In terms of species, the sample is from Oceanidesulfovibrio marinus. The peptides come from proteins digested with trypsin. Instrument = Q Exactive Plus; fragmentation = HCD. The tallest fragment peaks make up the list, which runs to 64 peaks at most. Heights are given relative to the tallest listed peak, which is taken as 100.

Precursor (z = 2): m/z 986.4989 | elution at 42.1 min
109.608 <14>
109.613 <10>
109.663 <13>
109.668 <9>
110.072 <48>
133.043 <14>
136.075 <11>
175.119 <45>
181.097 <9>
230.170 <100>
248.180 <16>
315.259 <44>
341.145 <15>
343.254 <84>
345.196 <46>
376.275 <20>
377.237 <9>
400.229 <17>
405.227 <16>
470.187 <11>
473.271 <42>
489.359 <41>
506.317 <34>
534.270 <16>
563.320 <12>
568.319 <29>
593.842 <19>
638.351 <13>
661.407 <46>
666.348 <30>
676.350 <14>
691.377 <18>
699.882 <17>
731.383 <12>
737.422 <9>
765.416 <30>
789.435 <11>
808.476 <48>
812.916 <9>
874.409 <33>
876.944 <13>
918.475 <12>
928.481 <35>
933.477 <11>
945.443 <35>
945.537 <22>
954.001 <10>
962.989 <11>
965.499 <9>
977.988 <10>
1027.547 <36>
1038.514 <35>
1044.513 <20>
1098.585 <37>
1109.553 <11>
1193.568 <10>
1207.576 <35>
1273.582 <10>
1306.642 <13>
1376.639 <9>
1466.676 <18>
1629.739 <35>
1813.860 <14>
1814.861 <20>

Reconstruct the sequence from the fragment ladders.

The precursor at m/z 986.4989 with charge 2+ has a neutral mass of 1970.983 Da.

Here is the y series, read from the C-terminus and starting from water plus a proton (19.018):
y1 175.119: +156.101 = R
y3 405.227: +230.108 = a gap that could be E + T, or M + V
y4 534.270: +129.043 = E
y(n) 874.409: +340.139 = residues not identified by this step
y(n) 945.443: +71.034 = A
y(n) 1044.513: +99.070 = V
y(n) 1207.576: +163.063 = Y
y(n) 1306.642: +99.066 = V
y(n) 1466.676: +160.034 = C(+57.02)
y(n) 1629.739: +163.063 = Y
Last y ion to whole peptide (MH+): 342.25 = L/I with the terminal +229.16

With a proton (1.007) as the starting point, the b ladder from the N-terminus reads:
b1 343.254: +342.247 = L/I with the terminal +229.16
b2 506.317: +163.063 = Y
b3 666.348: +160.031 = C(+57.02)
b4 765.416: +99.068 = V
b5 928.481: +163.065 = Y
b6 1027.547: +99.066 = V
b7 1098.585: +71.038 = A

Result: (+229.16)-LYC(+57.02)VYVA[gap 340.139]E[gap 230.108]R, incomplete where a mass is shown. Each L may be isoleucine.

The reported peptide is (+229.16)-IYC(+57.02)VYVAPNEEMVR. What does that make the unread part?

340.139 = PNE (calculated 340.138)
230.108 = MV (calculated 230.109)
The whole peptide comes to 1970.980 Da, against 1970.983 measured.

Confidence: almost certain
What each peak is:
175.12: y1
405.23: y3
534.27: y4
874.41: y7
945.44: y8
1044.51: y9
1207.58: y10
1306.64: y11
1466.68: y12
1629.74: y13
343.25: b1
506.32: b2
666.35: b3
765.42: b4
928.48: b5
1027.55: b6
1098.59: b7
315.26: a1
638.35: a3
737.42: a4
977.99: precursor-17^2
341.15: int PNE
470.19: int PNEE
133.04: immonium C(cam)
136.08: immonium Y
230.17: intact tag